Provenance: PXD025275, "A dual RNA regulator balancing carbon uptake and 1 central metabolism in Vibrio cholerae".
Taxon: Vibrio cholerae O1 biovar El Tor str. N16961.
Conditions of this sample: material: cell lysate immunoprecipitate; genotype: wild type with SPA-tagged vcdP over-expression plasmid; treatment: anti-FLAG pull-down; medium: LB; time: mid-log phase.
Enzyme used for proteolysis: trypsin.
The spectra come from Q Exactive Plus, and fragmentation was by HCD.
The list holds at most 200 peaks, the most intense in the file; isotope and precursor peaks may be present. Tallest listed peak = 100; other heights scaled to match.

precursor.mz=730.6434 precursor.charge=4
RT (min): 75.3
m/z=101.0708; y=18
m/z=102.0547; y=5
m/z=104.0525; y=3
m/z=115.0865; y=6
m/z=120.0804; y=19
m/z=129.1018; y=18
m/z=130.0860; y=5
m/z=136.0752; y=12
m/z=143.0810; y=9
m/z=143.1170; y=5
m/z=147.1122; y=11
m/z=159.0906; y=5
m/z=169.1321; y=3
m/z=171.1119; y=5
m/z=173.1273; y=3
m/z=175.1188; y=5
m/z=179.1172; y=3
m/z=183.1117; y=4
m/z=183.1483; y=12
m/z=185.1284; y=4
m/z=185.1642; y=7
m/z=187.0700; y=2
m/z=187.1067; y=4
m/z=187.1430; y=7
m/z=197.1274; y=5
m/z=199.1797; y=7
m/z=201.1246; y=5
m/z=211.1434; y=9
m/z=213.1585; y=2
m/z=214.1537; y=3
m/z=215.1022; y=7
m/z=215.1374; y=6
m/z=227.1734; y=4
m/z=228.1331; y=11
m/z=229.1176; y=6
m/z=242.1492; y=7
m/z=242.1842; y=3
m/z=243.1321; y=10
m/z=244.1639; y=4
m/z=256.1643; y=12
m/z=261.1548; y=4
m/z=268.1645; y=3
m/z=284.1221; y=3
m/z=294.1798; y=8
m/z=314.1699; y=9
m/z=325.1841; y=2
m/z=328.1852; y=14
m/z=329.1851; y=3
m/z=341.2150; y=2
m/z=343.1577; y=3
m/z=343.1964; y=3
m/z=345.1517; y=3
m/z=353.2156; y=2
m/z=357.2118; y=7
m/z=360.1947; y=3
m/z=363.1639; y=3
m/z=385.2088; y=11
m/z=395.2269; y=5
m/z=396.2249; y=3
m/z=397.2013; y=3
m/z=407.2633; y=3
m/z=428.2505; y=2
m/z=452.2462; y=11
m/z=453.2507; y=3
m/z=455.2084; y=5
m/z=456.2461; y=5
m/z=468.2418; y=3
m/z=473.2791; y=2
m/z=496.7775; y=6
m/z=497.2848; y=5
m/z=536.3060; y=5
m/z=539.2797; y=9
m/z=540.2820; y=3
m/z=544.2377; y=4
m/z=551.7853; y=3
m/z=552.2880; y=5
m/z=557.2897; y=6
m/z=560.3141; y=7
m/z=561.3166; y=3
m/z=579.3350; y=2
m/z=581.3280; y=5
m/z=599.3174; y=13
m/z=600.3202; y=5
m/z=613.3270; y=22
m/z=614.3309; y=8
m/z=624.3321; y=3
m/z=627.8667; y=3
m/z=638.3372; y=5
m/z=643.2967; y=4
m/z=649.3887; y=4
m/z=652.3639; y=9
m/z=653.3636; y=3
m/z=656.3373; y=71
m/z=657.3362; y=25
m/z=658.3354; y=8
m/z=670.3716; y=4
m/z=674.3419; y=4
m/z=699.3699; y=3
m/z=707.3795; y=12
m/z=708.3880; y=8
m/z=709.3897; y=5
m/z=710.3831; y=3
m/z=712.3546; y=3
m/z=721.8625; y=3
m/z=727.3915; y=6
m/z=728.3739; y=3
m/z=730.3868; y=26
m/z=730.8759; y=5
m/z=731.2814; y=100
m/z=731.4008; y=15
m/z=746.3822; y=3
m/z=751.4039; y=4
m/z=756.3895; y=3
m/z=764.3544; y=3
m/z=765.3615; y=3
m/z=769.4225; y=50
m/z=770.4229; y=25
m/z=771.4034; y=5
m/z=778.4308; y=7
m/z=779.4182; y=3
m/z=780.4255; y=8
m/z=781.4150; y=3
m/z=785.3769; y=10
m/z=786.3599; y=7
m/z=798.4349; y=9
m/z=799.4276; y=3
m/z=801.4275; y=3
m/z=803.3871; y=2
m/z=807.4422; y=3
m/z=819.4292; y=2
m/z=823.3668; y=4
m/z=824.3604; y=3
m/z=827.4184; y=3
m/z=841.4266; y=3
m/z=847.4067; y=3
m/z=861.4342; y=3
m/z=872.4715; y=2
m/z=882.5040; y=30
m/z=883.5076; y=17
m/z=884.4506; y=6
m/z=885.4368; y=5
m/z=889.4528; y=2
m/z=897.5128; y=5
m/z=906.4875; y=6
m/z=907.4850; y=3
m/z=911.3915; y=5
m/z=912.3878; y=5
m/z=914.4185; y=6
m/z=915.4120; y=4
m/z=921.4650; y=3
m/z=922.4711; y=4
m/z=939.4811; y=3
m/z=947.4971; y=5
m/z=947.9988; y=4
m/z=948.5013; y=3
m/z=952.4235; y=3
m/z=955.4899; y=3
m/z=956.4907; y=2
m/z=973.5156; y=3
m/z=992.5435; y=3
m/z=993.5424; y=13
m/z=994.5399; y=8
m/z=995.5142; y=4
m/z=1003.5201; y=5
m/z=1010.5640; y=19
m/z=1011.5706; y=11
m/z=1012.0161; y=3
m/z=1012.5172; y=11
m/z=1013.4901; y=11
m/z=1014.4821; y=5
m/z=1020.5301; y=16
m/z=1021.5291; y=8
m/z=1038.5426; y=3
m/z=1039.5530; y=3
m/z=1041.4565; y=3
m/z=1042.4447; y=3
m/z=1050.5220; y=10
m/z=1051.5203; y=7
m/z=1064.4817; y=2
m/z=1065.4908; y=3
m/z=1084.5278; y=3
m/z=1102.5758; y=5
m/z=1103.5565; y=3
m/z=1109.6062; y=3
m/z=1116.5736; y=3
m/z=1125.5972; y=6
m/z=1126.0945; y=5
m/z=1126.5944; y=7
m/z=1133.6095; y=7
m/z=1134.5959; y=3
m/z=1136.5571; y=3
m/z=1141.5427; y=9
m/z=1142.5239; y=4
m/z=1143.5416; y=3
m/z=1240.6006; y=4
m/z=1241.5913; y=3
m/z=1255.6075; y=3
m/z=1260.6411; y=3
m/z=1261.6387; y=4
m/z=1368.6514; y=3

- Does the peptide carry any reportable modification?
  No.

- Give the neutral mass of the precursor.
  First m/z − 1.00728, then × 4: 2918.544 Da.

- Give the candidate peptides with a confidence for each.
    AALEATLGAVEGALKDGDQVQLIGFGTFK (secure, 99%)

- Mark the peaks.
  147.1122 y1; 294.1798 y2; 395.2269 y3; 452.2462 y4; 599.3174 y5; 656.3373 y6; 769.4225 y7; 882.5040 y8; 1010.5640 y9; 947.4971 y18^2; 1012.0161 y19^2; 1125.5972 y22^2; 143.0810 b2; 256.1643 b3; 385.2088 b4; 456.2461 b5; 557.2897 b6; 670.3716 b7; 727.3915 b8; 798.4349 b9; 955.4899 b20^2; 129.1018 y1-H2O; 130.0860 y1-NH3; 751.4039 y7-H2O; 992.5435 y9-H2O; 993.5424 y9-NH3; 496.7775 y9-H2O^2; 1003.5201 y19-NH3^2; 1116.5736 y22-H2O^2; 539.2797 b6-H2O; 652.3639 b7-H2O; 780.4255 b9-H2O; 115.0865 a2; 357.2118 a4; 428.2505 a5; 143.1170 internal-LG-CO; 171.1119 internal-LG; 185.1284 internal-AL; 187.0700 internal-EG; 187.1430 internal-TL-CO; 197.1274 internal-TL-H2O; 199.1797 internal-LI-CO; 201.1246 internal-VE-CO; 214.1537 internal-QL-CO; 215.1374 internal-TL; 227.1734 internal-LI; 228.1331 internal-QV; 229.1176 internal-VE; 242.1492 internal-QL; 242.1842 internal-LK; 243.1321 internal-LE; 314.1699 internal-ALE; 341.2150 internal-VQL; 343.1577 internal-DQV; 343.1964 internal-ATLG; 363.1639 internal-GFGT; 101.0708 imm(Q); 102.0547 imm(E); 120.0804 imm(F); 453.2507 y4 13C; 540.2820 b6-H2O 13C; 600.3202 y5 13C; 653.3636 b7-H2O 13C; 657.3362 y6 13C; 658.3354 y6 13C2; 770.4229 y7 13C; 883.5076 y8 13C; 947.9988 y18^2 13C; 948.5013 y18^2 13C2; 994.5399 y9-NH3 13C; 1011.5706 y9 13C; 1126.0945 y22^2 13C; 1126.5944 y22^2 13C2